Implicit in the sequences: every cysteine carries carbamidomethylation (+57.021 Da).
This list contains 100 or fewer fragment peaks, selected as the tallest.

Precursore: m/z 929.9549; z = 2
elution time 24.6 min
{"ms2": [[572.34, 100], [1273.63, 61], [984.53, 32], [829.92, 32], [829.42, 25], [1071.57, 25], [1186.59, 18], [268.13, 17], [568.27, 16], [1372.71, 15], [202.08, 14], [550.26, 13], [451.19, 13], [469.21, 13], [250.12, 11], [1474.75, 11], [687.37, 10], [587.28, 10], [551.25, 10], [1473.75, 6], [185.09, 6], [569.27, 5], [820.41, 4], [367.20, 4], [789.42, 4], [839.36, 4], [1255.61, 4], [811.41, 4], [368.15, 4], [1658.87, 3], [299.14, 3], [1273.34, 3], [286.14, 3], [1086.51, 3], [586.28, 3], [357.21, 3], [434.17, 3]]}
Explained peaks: 572.34 y6, 687.37 y7 +D, 984.53 y10 +PVT, 1071.57 y11 +S, 1186.59 y12 +D, 1273.63 y13 +S, 1372.71 y14 +V, 1473.75 y15 +T, 829.42 y17²⁺ +PS, 202.08 b2 +SN, 299.14 b3 +P, 586.28 b6 +STV, 1255.61 y13-H2O, 820.41 y17-H2O²⁺, 368.15 b4-H2O, 469.21 b5-H2O, 568.27 b6-H2O, 569.27 b6-NH3, 185.09 internal PS, 268.13 internal PST-H2O, 286.14 internal PST, 829.92 y17²⁺ isotope
Best hit: SNPSTVSDSPVTDPGSAIK (0.99)
PTMs: none; Theoretical neutral mass: 1857.8956 Da; Precursor error: -0.2 ppm; Backbone bonds with an ion: 10 of 18; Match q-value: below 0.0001; Observed mass: 1857.895 Da

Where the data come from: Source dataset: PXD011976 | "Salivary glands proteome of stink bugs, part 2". Sampled organism(s): Nezara viridula. Salivary glands from four mature females dissected, crushed and sonicated in extraction buffer; reduced, alkylated, cleaned up with a 2D Clean-Up Kit, digested in solution with trypsin; LC-MS/MS on Q Exactive Plus, positive ion mode. Peptides were generated by digestion with trypsin. Spectrometer: Q Exactive Plus.